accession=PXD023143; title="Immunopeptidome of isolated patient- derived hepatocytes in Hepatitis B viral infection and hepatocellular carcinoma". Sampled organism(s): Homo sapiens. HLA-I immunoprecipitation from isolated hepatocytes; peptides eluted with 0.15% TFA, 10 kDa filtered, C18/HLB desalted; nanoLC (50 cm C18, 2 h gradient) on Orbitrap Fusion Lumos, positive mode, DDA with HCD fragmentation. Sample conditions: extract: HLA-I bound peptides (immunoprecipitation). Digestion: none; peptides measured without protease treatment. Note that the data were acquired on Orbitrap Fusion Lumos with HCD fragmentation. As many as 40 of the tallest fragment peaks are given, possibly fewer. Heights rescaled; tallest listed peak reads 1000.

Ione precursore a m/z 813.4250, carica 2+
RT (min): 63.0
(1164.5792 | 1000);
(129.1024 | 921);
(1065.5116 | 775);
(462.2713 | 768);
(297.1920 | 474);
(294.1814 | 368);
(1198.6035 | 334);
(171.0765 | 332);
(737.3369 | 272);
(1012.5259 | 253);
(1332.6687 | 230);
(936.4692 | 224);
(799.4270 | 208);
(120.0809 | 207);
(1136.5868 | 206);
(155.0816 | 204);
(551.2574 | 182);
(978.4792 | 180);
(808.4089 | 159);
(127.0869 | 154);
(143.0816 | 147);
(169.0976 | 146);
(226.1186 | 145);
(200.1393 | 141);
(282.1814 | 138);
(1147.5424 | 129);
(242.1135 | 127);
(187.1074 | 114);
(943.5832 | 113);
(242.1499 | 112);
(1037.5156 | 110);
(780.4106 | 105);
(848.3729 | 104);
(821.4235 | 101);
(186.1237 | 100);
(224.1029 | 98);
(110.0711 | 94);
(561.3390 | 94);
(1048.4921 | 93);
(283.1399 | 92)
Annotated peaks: imm H = 110.0711, imm F = 120.0809, b2-H2O+ = 169.0976, b2+ = 187.1074, internal-AK = 200.1393, internal-LQ = 242.1499, b3-H2O+ = 282.1814, y2+ = 294.1814, internal-PAK = 297.1920, y4+ = 462.2713, y5+ = 561.3390, a7+ = 780.4106, b7+ = 808.4089, b8+ = 936.4692, y9+ = 1012.5259, a9+ = 1037.5156, b9-NH3+ = 1048.4921, b9+ = 1065.5116, a10+ = 1136.5868, b10+ = 1164.5792, y10+ = 1198.6035, b12+ = 1332.6687
Proposed peptide: VSLQWGHQEVPAKF
How sure: 0.99
Mods: none
Monoisotopic mass: 1624.8362 Da
Matched intensity: 63%
Cleavages seen: 8 of 13
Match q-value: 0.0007